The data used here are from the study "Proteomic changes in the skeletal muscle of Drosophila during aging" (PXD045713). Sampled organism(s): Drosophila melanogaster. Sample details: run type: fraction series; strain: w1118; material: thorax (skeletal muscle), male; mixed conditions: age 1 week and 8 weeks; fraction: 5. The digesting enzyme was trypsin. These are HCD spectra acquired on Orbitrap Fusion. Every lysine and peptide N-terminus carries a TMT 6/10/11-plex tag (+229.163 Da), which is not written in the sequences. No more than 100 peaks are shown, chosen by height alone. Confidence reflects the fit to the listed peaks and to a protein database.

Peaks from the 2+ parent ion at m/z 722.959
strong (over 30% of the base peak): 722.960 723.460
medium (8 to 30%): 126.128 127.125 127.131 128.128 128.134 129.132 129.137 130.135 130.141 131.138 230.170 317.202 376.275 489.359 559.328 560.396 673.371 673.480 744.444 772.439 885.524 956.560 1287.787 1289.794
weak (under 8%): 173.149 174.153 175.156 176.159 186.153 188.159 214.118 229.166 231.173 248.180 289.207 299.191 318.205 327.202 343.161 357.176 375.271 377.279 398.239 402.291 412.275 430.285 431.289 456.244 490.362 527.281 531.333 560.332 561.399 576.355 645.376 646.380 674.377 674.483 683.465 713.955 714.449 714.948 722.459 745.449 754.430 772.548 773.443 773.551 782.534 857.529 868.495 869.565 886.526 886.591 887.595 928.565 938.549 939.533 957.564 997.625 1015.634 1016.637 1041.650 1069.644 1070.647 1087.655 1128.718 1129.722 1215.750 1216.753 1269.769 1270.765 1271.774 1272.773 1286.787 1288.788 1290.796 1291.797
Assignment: SLENVLAIK
Probability correct: 99%
Modified residues: only the fixed ones; Chemical formula: C60[13C]8H119N13[15N]2O18; Monoisotopic mass: 1443.9067 Da; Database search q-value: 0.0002; From protein: Spermine synthase, isoform C (Sms, X2JB05); Organism: Drosophila melanogaster; Precursor neutral mass: 1443.903 Da; Order not shown by the fragments: none
Peak annotations:
| m/z | ion |
|---|---|
| 126.128 | tag reporter |
| 127.125 | tag reporter |
| 127.131 | tag reporter |
| 128.128 | tag reporter |
| 128.134 | tag reporter |
| 129.132 | tag reporter |
| 129.137 | tag reporter |
| 130.135 | tag reporter |
| 130.141 | tag reporter |
| 131.138 | tag reporter |
| 214.118 | internal NV |
| 230.170 | cleaved tag |
| 231.173 | cleaved tag isotope |
| 289.207 | a1 |
| 317.202 | b1 |
| 318.205 | b1 isotope |
| 327.202 | internal NVL |
| 343.161 | internal ENV |
| 357.176 | internal LEN |
| 376.275 | y1 |
| 377.279 | y1 isotope |
| 398.239 | internal NVLA |
| 402.291 | a2 |
| 412.275 | b2-H2O |
| 430.285 | b2 |
| 431.289 | b2 isotope |
| 456.244 | internal LENV |
| 489.359 | y2 |
| 490.362 | y2 isotope |
| 531.333 | a3 |
| 559.328 | b3 |
| 560.332 | b3 isotope |
| 560.396 | y3 |
| 561.399 | y3 isotope |
| 645.376 | a4 |
| 646.380 | a4 isotope |
| 673.371 | b4 |
| 673.480 | y4 |
| 674.377 | b4 isotope |
| 674.483 | y4 isotope |
| 713.955 | prec-H2O^2 |
| 714.449 | prec-NH3^2 |
| 714.948 | prec-NH3^2 isotope |
| 722.960 | prec^2 |
| 723.460 | prec^2 isotope |
| 744.444 | a5 |
| 745.449 | a5 isotope |
| 754.430 | b5-H2O |
| 772.439 | b5 |
| 772.548 | y5 |
| 773.443 | b5 isotope |
| 773.551 | y5 isotope |
| 857.529 | a6 |
| 868.495 | b6-NH3 |
| 869.565 | y6-NH3 |
| 885.524 | b6 |
| 886.526 | b6 isotope |
| 886.591 | y6 |
| 887.595 | y6 isotope |
| 928.565 | a7 |
| 938.549 | b7-H2O |
| 939.533 | b7-NH3 |
| 956.560 | b7 |
| 957.564 | b7 isotope |
| 997.625 | y7-H2O |
| 1015.634 | y7 |
| 1016.637 | y7 isotope |
| 1041.650 | a8 |
| 1069.644 | b8 |
| 1070.647 | b8 isotope |
| 1128.718 | y8 |
| 1129.722 | y8 isotope |